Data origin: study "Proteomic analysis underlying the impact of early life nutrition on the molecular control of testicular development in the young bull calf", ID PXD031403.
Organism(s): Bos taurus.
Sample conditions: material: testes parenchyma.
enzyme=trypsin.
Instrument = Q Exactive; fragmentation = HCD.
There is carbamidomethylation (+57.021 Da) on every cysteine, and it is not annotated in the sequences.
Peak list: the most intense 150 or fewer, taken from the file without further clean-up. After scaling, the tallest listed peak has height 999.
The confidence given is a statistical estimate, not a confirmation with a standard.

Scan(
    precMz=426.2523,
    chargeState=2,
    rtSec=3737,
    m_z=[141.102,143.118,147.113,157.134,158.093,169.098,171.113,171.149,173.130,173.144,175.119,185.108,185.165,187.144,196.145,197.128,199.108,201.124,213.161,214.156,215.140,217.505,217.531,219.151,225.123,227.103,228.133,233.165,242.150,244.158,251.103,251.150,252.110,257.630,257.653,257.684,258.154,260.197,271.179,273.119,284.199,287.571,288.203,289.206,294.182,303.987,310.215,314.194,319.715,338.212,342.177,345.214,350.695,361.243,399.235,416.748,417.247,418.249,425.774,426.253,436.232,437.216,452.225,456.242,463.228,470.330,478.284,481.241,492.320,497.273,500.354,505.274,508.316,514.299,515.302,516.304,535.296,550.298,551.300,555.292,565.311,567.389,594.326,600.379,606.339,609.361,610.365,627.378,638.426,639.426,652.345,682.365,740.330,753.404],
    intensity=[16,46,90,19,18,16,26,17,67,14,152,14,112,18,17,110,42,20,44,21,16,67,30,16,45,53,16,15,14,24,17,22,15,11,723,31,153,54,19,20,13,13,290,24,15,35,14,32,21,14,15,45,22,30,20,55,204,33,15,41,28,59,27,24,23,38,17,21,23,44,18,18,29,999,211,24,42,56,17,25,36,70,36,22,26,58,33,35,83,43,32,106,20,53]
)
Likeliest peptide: [Gln->pyro-Glu]-QLLPLER - moderate, 65%; else [Gln->pyro-Glu]-QLLPELR - very low, 15%
Ion assignments for the leading candidate:
158.093 y1-NH3
175.119 y1
197.128 a2
225.123 b2
257.653 y4++
258.154 y4++ 13C
310.215 a3
314.194 y5++
338.212 b3
399.235 y3-H2O
417.247 y3
418.249 y3 13C
426.253 p++
497.273 y4-NH3
514.299 y4
515.302 y4 13C
516.304 y4 13C2
627.378 y5